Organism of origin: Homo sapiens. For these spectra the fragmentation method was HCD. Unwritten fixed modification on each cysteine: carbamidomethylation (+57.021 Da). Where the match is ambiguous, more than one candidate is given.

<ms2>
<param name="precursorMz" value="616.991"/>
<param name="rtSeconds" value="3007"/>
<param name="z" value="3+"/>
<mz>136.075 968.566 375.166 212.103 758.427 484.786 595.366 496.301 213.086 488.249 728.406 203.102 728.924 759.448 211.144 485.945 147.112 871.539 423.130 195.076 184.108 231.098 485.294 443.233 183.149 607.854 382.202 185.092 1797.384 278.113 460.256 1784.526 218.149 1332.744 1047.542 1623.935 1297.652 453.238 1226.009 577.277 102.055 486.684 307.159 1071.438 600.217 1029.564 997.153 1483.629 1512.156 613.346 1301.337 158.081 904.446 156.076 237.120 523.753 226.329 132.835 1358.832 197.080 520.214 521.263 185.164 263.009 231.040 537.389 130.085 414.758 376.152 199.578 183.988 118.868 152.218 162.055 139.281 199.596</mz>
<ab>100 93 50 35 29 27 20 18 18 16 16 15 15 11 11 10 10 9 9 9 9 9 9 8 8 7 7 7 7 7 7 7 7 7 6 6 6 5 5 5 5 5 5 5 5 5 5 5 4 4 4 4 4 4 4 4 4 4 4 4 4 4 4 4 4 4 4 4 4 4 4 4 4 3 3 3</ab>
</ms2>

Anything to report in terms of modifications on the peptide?
Negative.

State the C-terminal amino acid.
Histidine, i.e. H.

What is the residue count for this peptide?
Peptide length = 15 residues.

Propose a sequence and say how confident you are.
ETYPNYLPLYVARLH
Confidence: 99%

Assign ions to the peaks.
  102.06 a1
  136.08 imm Y
  156.08 y1
  183.15 int(LP-CO)
  184.11 int(PN-CO)
  203.10 a2
  211.14 int(LP)
  212.10 int(PN)
  213.09 b2-H2O
  231.10 b2
  278.11 int(NY)
  375.17 int(YPN)
  376.15 b3-H2O
  484.79 y8++
  488.25 int(PNYL)
  496.30 y4
  595.37 y5
  728.41 y12++
  758.43 y6
  968.57 y8

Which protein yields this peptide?
Tripeptidyl-peptidase 2 (TPP2, P29144), residues 1047 to 1061.